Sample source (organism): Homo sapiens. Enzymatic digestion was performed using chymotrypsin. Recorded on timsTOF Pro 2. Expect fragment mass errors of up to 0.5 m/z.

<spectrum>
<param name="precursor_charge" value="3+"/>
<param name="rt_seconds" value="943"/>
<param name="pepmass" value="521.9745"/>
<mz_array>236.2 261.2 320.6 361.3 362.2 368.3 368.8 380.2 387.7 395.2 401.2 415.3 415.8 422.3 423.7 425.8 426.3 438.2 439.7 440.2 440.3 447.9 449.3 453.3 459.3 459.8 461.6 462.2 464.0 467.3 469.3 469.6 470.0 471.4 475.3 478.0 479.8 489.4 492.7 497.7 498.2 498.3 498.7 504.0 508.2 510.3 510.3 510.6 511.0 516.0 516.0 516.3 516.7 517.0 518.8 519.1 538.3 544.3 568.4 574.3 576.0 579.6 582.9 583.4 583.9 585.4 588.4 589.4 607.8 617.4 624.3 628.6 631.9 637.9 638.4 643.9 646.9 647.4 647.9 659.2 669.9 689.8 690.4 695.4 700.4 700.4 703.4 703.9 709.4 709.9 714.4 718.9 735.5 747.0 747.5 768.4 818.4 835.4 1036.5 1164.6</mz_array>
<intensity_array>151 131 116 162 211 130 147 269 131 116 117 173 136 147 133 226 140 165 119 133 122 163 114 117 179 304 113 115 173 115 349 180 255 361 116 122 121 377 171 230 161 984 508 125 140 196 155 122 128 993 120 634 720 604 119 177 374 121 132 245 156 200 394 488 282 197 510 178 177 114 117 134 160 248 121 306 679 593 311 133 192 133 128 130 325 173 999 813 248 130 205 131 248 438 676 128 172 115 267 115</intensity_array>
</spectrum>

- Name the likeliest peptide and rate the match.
  ASIKKGEDFVKTLK (0.99)

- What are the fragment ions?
  361.3 [y3+], 489.4 [y4+], 588.4 [y5+], 735.5 [y6+], 1036.5 [y9+], 519.1 [y9++], 1164.6 [y10+], 582.9 [y10++], 646.9 [y11++], 703.4 [y12++], 469.3 [y12+++], 747.0 [y13++], 498.3 [y13+++], 585.4 [b6+], 714.4 [b7+], 415.3 [b8++], 538.3 [b10++], 709.4 [b13++], 568.4 [b6-NH3+], 516.0 [precursor-H2O+++], 589.4 [y5+ 13C]

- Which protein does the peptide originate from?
  Malate dehydrogenase, mitochondrial (MDH2, P40926), residues 325 to 338.

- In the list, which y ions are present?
  y3, y4, y5, y6, y9, y10, y11, y12 and y13.